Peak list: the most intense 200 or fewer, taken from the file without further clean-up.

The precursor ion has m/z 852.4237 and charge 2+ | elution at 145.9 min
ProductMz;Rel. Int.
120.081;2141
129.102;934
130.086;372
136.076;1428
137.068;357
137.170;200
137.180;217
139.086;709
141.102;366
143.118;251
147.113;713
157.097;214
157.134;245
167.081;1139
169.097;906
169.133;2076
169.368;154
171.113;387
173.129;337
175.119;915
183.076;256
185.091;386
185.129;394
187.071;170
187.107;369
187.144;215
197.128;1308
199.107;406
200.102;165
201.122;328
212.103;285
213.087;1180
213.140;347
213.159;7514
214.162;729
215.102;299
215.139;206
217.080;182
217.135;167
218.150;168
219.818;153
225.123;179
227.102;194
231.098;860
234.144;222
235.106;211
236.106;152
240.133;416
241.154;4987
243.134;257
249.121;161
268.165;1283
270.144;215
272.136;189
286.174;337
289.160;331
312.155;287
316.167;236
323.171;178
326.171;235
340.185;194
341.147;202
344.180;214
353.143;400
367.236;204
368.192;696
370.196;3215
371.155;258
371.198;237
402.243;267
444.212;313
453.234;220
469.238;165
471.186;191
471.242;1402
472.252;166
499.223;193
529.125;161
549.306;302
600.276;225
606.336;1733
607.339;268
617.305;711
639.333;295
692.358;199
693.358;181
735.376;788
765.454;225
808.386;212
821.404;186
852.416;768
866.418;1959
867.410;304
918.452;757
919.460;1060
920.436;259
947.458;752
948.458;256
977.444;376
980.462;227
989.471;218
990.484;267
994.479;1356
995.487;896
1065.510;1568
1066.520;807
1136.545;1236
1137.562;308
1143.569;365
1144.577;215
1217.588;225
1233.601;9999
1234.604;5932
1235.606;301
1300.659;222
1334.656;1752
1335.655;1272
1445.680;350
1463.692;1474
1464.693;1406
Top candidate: [Delta:H(2)C(2)]-TLETPAAQMEGFLNR [fair, 75%]
Observed mass: 1702.833 Da
Ions assigned: y1 (175.119), y2 (289.160), y3 (402.243), y4 (549.306), y5 (606.336), y6 (735.376), y7 (866.418), y8 (994.479), y9 (1065.510), y10 (1136.545), y11 (1233.601), y11++ (617.305), y12 (1334.656), y13 (1463.692), b2 (241.154), b3 (370.196), b4 (471.242), b6 (639.333), y2-NH3 (272.136), y8-NH3 (977.444), y13-H2O (1445.680), b4-H2O (453.234), b7-H2O (692.358), b8-NH3 (821.404), a2 (213.159), int. PA-CO (141.102), int. PA (169.097), int. TP-CO (171.113), int. EG (187.071), int. TP (199.107), int. AQ (200.102), int. ET-H2O (213.087), int. LE-CO (215.139), int. LE-H2O (225.123), int. ET (231.098), int. PAA (240.133), int. LE (243.134), int. TPA (270.144), int. LET-H2O (326.171), int. LET (344.180), int. PAAQ (368.192), Imm-F (120.081), a2 M+1 (214.162), b3 M+1 (371.198), y5 M+1 (607.339), b7-H2O M+1 (693.358), y8 M+1 (995.487), y9 M+1 (1066.520), y11 M+1 (1234.604), y11 M+2 (1235.606), y12 M+1 (1335.655), y13 M+1 (1464.693)

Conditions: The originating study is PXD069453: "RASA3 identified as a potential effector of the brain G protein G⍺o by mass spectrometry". This sample is of Mus musculus origin. Whole brain lysate pretreated with GDP or GTPγS; anti-Gαo or control IgG crosslinked-bead IP; short SDS-PAGE gel plug, in-gel trypsin digestion; nanoACQUITY UPLC C18, Q Exactive Plus DDA HCD. enzyme=trypsin. Setup: Q Exactive Plus, HCD.